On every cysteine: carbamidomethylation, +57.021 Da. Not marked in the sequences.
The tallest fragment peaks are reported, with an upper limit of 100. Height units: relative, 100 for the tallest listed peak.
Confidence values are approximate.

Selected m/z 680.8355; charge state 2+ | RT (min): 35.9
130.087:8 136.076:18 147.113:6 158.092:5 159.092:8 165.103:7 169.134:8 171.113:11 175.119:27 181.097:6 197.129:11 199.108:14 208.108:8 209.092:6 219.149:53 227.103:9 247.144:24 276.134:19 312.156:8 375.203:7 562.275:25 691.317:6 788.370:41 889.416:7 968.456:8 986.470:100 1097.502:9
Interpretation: VFQPTPEGSGWR
Assignment confidence: confident
Modifications: none | Formula: C62H89N17O18 | Monoisotopic mass: 1359.6571 Da | Backbone bonds with an ion: 7 of 11 | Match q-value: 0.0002 | Protein match: Meteorin-like protein (METRNL, A0A3Q2HN85) | Residues: 253-264 | Organism: Equus caballus
Fragment matches: y(1) = 175.119, y(5) = 562.275, y(6) = 691.317, y(7) = 788.370, y(8) = 889.416, y(9) = 986.470, b(2) = 247.144, b(3) = 375.203, y(1)-NH3 = 158.092, y(9)-H2O = 968.456, y(10)-NH3 = 1097.502, a(2) = 219.149, int. PT-CO = 171.113, int. PT-H2O = 181.097, int. PT = 199.108, int. PE-H2O = 209.092, int. PE = 227.103, int. FQ = 276.134, immonium W = 159.092

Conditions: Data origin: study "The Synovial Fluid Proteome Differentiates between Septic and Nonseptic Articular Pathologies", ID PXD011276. Material from Equus caballus was analysed. Conditions of this sample: material: synovial fluid; health: healthy; collection: post mortem, abattoir; extract: ProteoMiner low-abundance protein enrichment, on-bead tryptic digest. Protease: trypsin. The spectra were recorded on Q Exactive.